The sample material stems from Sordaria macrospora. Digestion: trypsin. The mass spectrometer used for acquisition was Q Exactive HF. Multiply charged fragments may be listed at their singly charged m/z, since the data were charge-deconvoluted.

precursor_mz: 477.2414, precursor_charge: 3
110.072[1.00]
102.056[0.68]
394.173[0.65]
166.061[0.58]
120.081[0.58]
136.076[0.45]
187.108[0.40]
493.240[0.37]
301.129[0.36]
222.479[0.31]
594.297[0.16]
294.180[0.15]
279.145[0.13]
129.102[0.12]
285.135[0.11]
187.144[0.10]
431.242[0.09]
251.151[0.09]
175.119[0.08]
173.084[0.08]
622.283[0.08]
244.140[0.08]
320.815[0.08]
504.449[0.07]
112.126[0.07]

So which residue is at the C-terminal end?
Lysine, written K.

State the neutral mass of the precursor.
1428.702 Da, i.e. (m/z − 1.00728) × 3.

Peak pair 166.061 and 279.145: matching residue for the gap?
Taking the difference yields 113.084, in agreement with leucine or isoleucine (L/I), residue mass 113.084.

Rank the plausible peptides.
(+27.99)-HLDVETLYHFK
P(correct): 85%

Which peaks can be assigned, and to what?
110.072	imm. H
102.056	imm. E
394.173	b3
166.061	b1
120.081	imm. F
136.076	imm. Y
493.240	b4
301.129	int(YH)
594.297	y4
294.180	y2
279.145	b2
129.102	y1-H2O
285.135	int(HF)
431.242	y3
251.151	a2
622.283	b5

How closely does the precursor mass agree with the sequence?
By calculation the m/z is 477.2419, which means an error of -1.0 ppm.

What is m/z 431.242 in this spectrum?
m/z 431.242 is labelled y3, which refers to the last 3 residues (HFK), charge 1+.

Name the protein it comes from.
Uncharacterized protein (SMACR_00479, A0A8S8ZZG3), residues 639 to 649.